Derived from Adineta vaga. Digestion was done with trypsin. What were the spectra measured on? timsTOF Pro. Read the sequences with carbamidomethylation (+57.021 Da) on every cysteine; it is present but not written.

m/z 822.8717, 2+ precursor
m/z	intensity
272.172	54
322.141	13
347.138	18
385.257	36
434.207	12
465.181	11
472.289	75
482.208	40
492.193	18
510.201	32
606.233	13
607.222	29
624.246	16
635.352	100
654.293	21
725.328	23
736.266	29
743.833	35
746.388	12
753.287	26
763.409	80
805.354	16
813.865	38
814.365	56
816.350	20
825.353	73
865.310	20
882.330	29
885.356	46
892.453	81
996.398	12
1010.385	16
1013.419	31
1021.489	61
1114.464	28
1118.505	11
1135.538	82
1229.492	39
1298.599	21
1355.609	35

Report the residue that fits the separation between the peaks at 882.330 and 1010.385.
The observed gap, 128.055, agrees with the residue mass of glutamine (Q), 128.059.

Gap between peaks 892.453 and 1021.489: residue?
The interval measures 129.036 and matches glutamate (E), residue mass 129.043.

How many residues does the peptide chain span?
Peptide length = 14 residues.

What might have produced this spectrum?
TGMGYNEEQYSLPR
Confidence: 99%

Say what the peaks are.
[(272.17, "y2"), (347.14, "b4"), (385.26, "y3"), (472.29, "y4"), (482.21, "a5"), (492.19, "b5-H2O"), (510.20, "b5"), (606.23, "b6-H2O"), (607.22, "b6-NH3"), (624.25, "b6"), (635.35, "y5"), (736.27, "b7-NH3"), (743.83, "y12(2+)"), (746.39, "y6-NH3"), (753.29, "b7"), (763.41, "y6"), (813.87, "parent-H2O(2+)"), (814.37, "parent-H2O(2+) isotope"), (865.31, "b8-NH3"), (882.33, "b8"), (892.45, "y7"), (1010.39, "b9"), (1021.49, "y8"), (1118.51, "y9-NH3"), (1135.54, "y9"), (1298.60, "y10")]

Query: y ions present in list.
y2, y3, y4, y5, y6, y7, y8, y9, y10 and y12.

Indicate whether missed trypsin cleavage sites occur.
Missed cleavages: none.

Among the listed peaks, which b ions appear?
b4, b5, b6, b7, b8 and b9.

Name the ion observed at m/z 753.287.
Peak at m/z 753.287, assigned b7: the first 7 residues (TGMGYNE), charge 1+.